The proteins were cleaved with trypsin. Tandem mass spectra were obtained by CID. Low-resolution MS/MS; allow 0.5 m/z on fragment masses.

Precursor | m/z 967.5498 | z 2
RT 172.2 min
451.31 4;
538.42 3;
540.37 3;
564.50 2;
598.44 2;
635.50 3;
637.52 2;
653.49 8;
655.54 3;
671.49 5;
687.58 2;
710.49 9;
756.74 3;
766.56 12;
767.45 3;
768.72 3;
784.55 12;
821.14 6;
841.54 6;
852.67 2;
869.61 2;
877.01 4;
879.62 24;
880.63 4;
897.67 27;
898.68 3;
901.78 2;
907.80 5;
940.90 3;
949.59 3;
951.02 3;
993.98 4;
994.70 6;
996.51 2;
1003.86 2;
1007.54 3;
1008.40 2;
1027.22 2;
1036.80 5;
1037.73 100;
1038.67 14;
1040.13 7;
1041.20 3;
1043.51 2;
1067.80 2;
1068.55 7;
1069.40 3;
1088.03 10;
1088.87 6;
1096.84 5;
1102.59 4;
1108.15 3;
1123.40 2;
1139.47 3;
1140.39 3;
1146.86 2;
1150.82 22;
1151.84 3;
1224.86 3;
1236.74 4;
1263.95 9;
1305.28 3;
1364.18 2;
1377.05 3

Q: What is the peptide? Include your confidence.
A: EDVLTLLLPVMGDSK(+304.21)
How sure: 99%

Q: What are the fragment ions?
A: y1 451.31, y2 538.42, b5-H2O 540.37, y3-H2O 635.50, y3 or b6-H2O 653.49, b6 671.49, y4 710.49, b7-H2O 766.56, b7-H2O M+1 767.45, b7 784.55, y5 841.54, a8 869.61, b8-H2O 879.62, b8-H2O M+1 880.63, b8 897.67, b8 M+1 898.68, b9 994.70, y7 1037.73, y7 M+1 1038.67, y8 1150.82, y8 M+1 1151.84, b11 1224.86, y9 1263.95, y10 1377.05